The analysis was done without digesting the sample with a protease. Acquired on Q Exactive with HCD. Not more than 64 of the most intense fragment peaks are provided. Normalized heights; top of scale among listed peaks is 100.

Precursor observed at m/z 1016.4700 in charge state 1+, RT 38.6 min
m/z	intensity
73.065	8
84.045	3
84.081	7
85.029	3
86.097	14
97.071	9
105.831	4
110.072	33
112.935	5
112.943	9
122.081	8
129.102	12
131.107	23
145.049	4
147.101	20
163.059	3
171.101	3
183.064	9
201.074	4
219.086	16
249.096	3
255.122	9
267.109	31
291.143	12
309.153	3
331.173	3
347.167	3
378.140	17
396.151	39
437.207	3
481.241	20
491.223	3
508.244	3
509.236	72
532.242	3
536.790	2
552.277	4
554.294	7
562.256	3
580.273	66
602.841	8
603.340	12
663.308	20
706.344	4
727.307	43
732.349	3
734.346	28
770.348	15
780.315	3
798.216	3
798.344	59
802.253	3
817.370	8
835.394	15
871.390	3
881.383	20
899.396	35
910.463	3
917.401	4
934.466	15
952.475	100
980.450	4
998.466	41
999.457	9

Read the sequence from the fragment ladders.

The precursor's neutral mass is 1015.463 Da, given m/z 1016.4700 and charge 1+.

b-ion ladder, read starting at the N-terminus, from a single proton (1.007):
b2 267.109: +266.102 = tentatively E + H, order unknown
b3 396.151: +129.042 = E
b4 509.236: +113.085 = L/I
b5 580.273: +71.037 = A
b6 727.307: +147.034 = M(+15.99)
b7 798.344: +71.037 = A
b8 899.396: +101.052 = T
MH+ - H2O - last b ion: 99.06 = V

From these steps alone: [266.102 Da]ELAM(+15.99)ATV. Leu and Ile weigh the same, so both are written L.

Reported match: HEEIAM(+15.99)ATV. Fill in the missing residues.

HE weighs 266.102, for the gap of 266.102.
Whole peptide: calculated 1015.464 Da, measured 1015.463.

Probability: 0.99
Identified fragments: immonium E-18 (84.045), immonium L/I (86.097), immonium H (110.072), b2 (267.109), b3 (396.151), y4 (437.207), a4 (481.241), b4-18 (491.223), y5 (508.244), b4 (509.236), a5 (552.277), b5 (580.273), b6-64 (663.308), b6 (727.307), b7-64 (734.346), a7 (770.348), b7 (798.344), b8-64 (835.394), b8-18 (881.383), b8 (899.396), precursor-64 (952.475), precursor-18 (998.466)